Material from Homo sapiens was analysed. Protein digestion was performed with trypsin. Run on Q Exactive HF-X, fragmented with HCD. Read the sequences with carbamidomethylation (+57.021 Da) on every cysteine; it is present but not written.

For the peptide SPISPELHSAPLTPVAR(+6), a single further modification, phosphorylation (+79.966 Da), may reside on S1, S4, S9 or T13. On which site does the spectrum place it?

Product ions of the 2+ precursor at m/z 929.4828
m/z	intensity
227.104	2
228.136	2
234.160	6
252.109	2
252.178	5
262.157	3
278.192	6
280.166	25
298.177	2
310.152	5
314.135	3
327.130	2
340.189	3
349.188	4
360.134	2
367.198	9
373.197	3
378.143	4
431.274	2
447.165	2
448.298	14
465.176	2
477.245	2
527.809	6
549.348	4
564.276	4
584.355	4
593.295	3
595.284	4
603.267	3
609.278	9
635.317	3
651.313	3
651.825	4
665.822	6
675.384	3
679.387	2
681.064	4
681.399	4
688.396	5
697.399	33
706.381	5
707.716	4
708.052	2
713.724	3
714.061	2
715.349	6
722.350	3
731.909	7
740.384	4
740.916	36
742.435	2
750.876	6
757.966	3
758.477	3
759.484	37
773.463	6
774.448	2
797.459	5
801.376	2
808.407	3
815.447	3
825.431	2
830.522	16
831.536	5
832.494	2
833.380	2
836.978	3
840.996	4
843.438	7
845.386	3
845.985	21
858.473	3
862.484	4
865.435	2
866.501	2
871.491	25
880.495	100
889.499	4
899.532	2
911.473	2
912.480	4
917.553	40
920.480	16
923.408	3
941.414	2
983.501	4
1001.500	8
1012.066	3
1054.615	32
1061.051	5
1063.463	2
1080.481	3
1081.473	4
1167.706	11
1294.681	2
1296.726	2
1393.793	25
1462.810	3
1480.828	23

Position of the modification: S1. Written out: S(ph)PISPELHSAPLTPVAR(+6). There is a fit between y14++ at 740.916, y16++ at 845.985 and y14+ at 1480.828 and S1, and none between y14++ at 740.916, y16++ at 845.985 and y14+ at 1480.828 and S4. The assignment to S1 agrees with y13++ at 697.399, y14++ at 740.916 and y9+ at 917.553, while the assignment to S9 does not. y14++ at 740.916, y7+ at 759.484 and y9+ at 917.553 can be matched with the modification on S1, but not with it on T13.

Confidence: secure
Peak labels:
PE internal: 227.104
y2+: 252.178
b3-H3PO4+: 280.166
PIS internal: 298.177
SPE internal: 314.135
PEL internal: 340.189
b3-H2O+: 360.134
b4-H3PO4+: 367.198
b3+: 378.143
y4-NH3+: 431.274
b4-H2O+: 447.165
y4+: 448.298
b4+: 465.176
PELH internal: 477.245
y10++: 527.809
y5+: 549.348
PELHS internal: 564.276
y11++: 584.355
b6-H3PO4+: 593.295
PELHSA internal: 635.317
y13-H2O++: 688.396
y13++: 697.399
b7-H3PO4+: 706.381
y14-H2O++: 731.909
y14++: 740.916
y7+: 759.484
y15++: 797.459
y8+: 830.522
y16-H2O++: 836.978
b8-H3PO4+: 843.438
y16++: 845.985
prec-H3PO4++: 880.495
y9+: 917.553
prec-H2O++: 920.480
b8-H2O+: 923.408
b8+: 941.414
b10-H3PO4+: 1001.500
y10+: 1054.615
b10-H2O+: 1081.473
y11+: 1167.706
y13+: 1393.793
y14-H2O+: 1462.810
y14+: 1480.828